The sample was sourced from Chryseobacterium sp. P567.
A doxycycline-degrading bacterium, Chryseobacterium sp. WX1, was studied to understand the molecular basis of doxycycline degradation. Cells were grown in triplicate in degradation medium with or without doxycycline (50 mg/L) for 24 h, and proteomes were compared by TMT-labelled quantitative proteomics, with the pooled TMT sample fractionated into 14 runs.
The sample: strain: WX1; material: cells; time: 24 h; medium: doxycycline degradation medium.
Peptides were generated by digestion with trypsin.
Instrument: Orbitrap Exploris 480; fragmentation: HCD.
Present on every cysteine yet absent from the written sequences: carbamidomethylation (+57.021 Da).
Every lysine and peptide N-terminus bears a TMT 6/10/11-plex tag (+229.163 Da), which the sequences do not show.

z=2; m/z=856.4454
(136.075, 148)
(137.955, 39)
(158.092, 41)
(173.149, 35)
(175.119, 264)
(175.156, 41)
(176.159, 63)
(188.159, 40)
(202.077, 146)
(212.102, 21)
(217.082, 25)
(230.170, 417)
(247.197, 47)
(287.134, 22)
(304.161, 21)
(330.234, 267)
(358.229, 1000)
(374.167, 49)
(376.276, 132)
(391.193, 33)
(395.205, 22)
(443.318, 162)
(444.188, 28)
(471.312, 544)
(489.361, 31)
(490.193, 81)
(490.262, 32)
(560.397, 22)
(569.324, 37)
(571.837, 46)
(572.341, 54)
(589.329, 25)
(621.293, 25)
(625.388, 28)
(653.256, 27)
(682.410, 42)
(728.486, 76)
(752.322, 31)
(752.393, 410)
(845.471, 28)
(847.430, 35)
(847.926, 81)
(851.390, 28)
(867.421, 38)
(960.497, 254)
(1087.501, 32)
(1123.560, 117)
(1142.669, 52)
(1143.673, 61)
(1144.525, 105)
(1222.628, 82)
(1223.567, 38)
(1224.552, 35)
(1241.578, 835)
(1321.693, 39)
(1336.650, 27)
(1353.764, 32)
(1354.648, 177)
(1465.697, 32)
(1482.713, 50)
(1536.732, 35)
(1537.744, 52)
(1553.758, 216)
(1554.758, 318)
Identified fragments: 136.08 (imm(Y)), 158.09 (y(1)-NH3+), 175.12 (y(1)+), 212.10 (internal-PGG), 217.08 (internal-SE), 230.17 (whole tag), 287.13 (y(2)-NH3+), 304.16 (y(2)+), 330.23 (a(1)+), 358.23 (b(1)+), 374.17 (y(3)-NH3+), 391.19 (y(3)+), 443.32 (a(2)+), 471.31 (b(2)+), 490.19 (internal-PGGYD), 490.26 (y(4)+), 589.33 (y(5)+), 621.29 (y(11)++), 625.39 (b(4)+), 653.26 (internal-PGGYDY), 682.41 (b(5)+), 752.39 (y(6)+), 845.47 (b(6)+), 847.93 (p-NH3++), 867.42 (y(7)+), 960.50 (b(7)+), 1087.50 (y(9)+), 1123.56 (b(8)+), 1144.53 (y(10)+), 1222.63 (b(9)+), 1223.57 (y(11)-H2O+), 1224.55 (y(11)-NH3+), 1241.58 (y(11)+), 1321.69 (b(10)+), 1336.65 (y(12)-H2O+)
Proposed peptide: QLPGGYDYVVSER
Confidence: high, 99%
Not ruled out: none close
Molecular formula: C74[13C]4H119N18[15N]O24 | Precursor error: -1.0 ppm | Share of listed intensity explained: 73% | Cleavages seen: 12 of 12 | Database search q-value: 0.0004 | Observed mass: 1710.876 Da | Peptide ends: one end was not made by the enzyme | Residues whose order the peaks leave open: none